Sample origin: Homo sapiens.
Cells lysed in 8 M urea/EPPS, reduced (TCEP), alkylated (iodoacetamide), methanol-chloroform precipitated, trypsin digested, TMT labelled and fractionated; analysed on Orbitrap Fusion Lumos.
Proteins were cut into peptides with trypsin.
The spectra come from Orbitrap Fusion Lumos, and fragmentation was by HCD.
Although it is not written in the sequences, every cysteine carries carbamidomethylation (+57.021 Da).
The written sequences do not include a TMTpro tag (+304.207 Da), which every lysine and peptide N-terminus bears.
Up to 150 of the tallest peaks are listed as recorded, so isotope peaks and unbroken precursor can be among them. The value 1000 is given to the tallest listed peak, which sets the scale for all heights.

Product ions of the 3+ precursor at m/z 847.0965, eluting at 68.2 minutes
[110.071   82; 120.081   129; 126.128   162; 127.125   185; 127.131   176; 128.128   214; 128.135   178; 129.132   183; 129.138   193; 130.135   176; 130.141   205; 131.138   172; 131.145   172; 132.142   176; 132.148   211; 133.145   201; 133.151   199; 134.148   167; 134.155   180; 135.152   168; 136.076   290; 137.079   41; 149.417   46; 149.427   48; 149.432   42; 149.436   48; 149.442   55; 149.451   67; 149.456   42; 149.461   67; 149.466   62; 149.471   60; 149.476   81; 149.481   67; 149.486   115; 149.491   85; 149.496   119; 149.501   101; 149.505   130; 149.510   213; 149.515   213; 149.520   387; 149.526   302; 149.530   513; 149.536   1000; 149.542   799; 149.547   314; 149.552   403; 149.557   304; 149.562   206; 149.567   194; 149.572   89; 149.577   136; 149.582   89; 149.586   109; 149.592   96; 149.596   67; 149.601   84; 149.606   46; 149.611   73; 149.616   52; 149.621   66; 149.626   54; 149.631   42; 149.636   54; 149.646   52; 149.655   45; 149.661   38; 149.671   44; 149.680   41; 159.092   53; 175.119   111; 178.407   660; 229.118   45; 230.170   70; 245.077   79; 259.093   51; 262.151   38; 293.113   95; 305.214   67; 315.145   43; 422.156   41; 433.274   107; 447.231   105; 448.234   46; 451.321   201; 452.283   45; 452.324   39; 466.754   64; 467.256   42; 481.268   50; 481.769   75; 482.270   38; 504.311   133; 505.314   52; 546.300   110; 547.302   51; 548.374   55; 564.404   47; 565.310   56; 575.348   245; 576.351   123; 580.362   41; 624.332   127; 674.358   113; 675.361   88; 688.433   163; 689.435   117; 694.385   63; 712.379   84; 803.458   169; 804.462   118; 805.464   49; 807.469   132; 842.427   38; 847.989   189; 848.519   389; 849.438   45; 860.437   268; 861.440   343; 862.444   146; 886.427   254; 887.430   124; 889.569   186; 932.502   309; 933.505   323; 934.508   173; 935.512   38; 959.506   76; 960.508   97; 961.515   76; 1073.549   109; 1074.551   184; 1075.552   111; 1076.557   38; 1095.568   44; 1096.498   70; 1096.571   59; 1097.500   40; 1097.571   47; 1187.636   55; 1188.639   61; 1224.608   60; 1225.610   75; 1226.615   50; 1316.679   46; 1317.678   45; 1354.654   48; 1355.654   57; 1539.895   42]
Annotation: 175.12 = y1 +R; 262.15 = y2 +S; 447.23 = y4 +NA; 546.30 = y5 +V; 674.36 = y6 +Q; 860.44 = y7 +W; 959.51 = y8 +V; 1073.55 = y9 +N; 433.27 = b1 +Q; 504.31 = b2 +A; 575.35 = b3 +A; 688.43 = b4 +L; 803.46 = b5 +D; 932.50 = b6 +E; 1095.57 = b7 +Y; 1224.61 = b8 +E; 842.43 = y7-H2O; 136.08 = Imm-Y; 159.09 = Imm-W; 305.21 = cleaved tag; 126.13 = reporter; 127.13 = reporter; 127.13 = reporter; 128.13 = reporter; 128.14 = reporter; 129.13 = reporter; 129.14 = reporter; 130.14 = reporter; 130.14 = reporter; 131.14 = reporter; 131.15 = reporter; 132.14 = reporter; 132.15 = reporter; 133.15 = reporter; 133.15 = reporter; 134.15 = reporter; 134.16 = reporter; 135.15 = reporter; 137.08 = Imm-Y M+1; 448.23 = y4 M+1; 505.31 = b2 M+1; 547.30 = y5 M+1; 576.35 = b3 M+1; 675.36 = y6 M+1; 689.44 = b4 M+1; 804.46 = b5 M+1; 805.46 = b5 M+2; 933.51 = b6 M+1; 934.51 = b6 M+2; 935.51 = b6 M+3; 1096.57 = b7 M+1; 1097.57 = b7 M+2; 1225.61 = b8 M+1; 1226.62 = b8 M+2
Proposed peptides:
1. QAALDEYEELNVWQVNASR, probability 99%
Mods: only the fixed ones
Elemental formula: C105[13C]7H172N28[15N]2O37
Calculated mass: 2538.2675 Da
Error: +0.1 ppm
Intensity explained: 37%
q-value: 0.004
Protein's organism: Homo sapiens
Specificity: one end was not made by the enzyme
Order taken from the database: E9-L10, N16-A17